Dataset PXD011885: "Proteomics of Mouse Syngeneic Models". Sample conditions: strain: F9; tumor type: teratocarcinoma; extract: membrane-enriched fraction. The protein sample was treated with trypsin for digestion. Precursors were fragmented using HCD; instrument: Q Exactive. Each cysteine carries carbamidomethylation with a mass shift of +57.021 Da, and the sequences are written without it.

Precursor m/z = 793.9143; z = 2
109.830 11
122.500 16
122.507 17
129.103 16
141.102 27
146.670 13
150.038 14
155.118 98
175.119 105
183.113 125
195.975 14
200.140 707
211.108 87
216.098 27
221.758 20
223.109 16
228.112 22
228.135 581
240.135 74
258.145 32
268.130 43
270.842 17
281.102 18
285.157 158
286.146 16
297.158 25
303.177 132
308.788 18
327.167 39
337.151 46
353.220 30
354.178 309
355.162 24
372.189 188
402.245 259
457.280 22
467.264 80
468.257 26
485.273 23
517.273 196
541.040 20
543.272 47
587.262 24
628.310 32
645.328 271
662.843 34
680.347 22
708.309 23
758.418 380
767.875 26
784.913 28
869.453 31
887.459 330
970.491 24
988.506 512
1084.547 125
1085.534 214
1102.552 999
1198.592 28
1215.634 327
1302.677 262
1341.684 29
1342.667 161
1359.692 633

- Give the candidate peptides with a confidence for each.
  1. NLGSINTELQDVQR | 99%

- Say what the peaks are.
  y1 at 175.119, a2 at 200.140, b2-NH3 at 211.108, internal NT at 216.098, b2 at 228.135, internal LGS-H2O at 240.135, internal LGS at 258.145, b3-NH3 at 268.130, b3 at 285.157, y2 at 303.177, b4-H2O at 354.178, b4-NH3 at 355.162, b4 at 372.189, y3 at 402.245, a5 at 457.280, b5-H2O at 467.264, b5 at 485.273, y4 at 517.273, y5-NH3 at 628.310, y5 at 645.328, y12^2 at 680.347, y6 at 758.418, precursor-H2O^2 at 784.913, y7-H2O at 869.453, y7 at 887.459, y8-H2O at 970.491, y8 at 988.506, y9-H2O at 1084.547, y9 at 1102.552, y10 at 1215.634, y11 at 1302.677, y12-H2O at 1341.684, y12-NH3 at 1342.667, y12 at 1359.692

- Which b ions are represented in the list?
  b2, b3, b4 and b5.

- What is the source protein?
  Vesicle-trafficking protein SEC22b (Sec22b, O08547), residues 134 to 147.